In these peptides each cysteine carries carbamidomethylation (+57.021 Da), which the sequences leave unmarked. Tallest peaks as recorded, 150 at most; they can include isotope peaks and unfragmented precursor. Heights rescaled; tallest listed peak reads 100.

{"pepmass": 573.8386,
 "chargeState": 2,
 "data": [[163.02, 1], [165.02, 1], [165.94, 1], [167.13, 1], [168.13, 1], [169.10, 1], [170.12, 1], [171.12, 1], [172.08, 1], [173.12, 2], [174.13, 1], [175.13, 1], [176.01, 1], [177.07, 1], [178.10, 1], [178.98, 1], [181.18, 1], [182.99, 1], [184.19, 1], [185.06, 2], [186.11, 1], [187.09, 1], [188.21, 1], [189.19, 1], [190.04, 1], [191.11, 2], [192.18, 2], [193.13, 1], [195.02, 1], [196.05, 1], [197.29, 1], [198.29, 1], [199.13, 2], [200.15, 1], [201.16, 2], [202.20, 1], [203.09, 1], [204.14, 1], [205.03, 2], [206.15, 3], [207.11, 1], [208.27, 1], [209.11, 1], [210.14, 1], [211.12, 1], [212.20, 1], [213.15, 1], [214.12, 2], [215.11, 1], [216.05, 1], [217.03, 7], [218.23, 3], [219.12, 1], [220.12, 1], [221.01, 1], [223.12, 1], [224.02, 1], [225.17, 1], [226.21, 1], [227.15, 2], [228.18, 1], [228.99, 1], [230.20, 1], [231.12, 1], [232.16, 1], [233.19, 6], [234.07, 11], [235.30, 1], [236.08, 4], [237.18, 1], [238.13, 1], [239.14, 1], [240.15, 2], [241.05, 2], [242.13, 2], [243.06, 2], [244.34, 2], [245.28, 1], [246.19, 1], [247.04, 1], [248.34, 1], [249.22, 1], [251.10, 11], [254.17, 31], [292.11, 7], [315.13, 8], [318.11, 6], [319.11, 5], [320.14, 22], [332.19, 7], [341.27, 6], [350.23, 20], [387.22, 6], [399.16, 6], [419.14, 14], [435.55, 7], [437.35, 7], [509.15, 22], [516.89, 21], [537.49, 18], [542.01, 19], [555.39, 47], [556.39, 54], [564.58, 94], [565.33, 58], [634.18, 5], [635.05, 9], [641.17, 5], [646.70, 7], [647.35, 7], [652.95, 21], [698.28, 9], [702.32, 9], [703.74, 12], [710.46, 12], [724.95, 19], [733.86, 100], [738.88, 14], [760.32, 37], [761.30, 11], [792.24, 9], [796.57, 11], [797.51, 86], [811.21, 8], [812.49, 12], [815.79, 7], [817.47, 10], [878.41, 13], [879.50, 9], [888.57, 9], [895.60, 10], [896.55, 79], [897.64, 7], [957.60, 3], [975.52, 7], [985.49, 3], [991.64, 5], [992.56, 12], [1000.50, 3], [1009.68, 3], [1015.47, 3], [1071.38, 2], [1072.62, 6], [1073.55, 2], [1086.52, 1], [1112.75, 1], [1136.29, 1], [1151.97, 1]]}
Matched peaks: parent-H2O 2+ 564.58 | y7 797.51 | y8 896.55 | y9 2+ 516.89 | b3 350.23 | b4-H2O 419.14 | b9 992.56 | y6 710.46 | b2-NH3 234.07 | b2 251.10 | b4 437.35 | b3-H2O 332.19 | b9-NH3 975.52 | y8 M+1 897.64 | b2-H2O 233.19
Match: NK[Label:13C(6)15N(2)]VSEEIALK[Label:13C(6)15N(2)]
Est. probability: 99%
Runners-up: nothing close
Mods: a heavy SILAC label on K2 and a heavy SILAC label on K10; Monoisotopic mass: 1145.6627 Da; Precursor mass error: -0.0 ppm; Explained intensity: 33%; Bond coverage: 5 of 9; Protein match: Serine--tRNA ligase (serS, A6QD48); Organism: Staphylococcus aureus; Residues the ladder does not order: E5-L9

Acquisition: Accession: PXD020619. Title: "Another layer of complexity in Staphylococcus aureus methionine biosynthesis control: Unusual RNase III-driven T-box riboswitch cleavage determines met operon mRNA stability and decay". The sample analysed here came from Staphylococcus aureus subsp. aureus str. Newman. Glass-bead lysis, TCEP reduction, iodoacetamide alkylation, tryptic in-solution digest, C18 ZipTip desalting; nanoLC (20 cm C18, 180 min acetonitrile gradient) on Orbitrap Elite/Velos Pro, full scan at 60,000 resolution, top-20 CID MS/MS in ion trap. The proteins underwent trypsin digestion. MS2 resolution: low (0.5 m/z tolerance).